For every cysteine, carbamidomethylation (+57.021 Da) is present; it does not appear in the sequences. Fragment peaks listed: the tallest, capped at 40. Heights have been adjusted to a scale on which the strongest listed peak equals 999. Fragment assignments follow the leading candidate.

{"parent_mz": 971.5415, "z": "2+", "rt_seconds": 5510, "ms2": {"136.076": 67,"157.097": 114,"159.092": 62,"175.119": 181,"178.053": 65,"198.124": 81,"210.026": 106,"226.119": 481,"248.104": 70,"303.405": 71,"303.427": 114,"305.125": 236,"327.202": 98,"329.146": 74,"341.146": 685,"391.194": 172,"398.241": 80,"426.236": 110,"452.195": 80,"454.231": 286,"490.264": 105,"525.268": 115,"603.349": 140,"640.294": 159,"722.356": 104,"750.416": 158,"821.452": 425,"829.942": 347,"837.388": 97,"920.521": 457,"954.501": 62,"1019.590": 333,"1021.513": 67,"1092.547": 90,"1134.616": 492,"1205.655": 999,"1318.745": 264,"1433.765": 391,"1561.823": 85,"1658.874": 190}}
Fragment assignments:
y1 175.119
y3 391.194
y4 490.264
y5 603.349
y6 750.416
y7 821.452
y8 920.521
y9 1019.590
y10 1134.616
y11 1205.655
y12 1318.745
y13 1433.765
y14 1561.823
y15 1658.874
y15²⁺ 829.942
internal PQ-CO 198.124
internal PQ 226.119
internal PQD 341.146
internal LPQD 454.231
internal PQDIA 525.268
internal PQDIAD 640.294
Possible peptides:
* LGLPQDIADVVAFLVSER [99%]
PTMs: none
Molecular formula: C88H144N22O27
Theoretical neutral mass: 1941.0571 Da
Precursor error: +5.8 ppm
Share of listed intensity explained: 79%
Bond coverage: 14 of 17
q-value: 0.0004
Neutral mass: 1941.068 Da

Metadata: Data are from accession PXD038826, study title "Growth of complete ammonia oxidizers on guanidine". Biological source: Candidatus Nitrospira inopinata. Proteomics of the comammox bacterium Nitrospira inopinata grown on guanidine or ammonium as sole substrate. The design compares protein expression between the two substrate treatments, with replicate cultures. Cells lysed in urea/thiourea, reduced with DTT, alkylated with iodoacetamide, trypsin digested, desalted on C18 ZipTips; nanoLC-MS on Q Exactive HF, Orbitrap MS 350-1550 m/z at 120,000 resolution. Enzyme used for proteolysis: trypsin. Acquired on Q Exactive HF with HCD.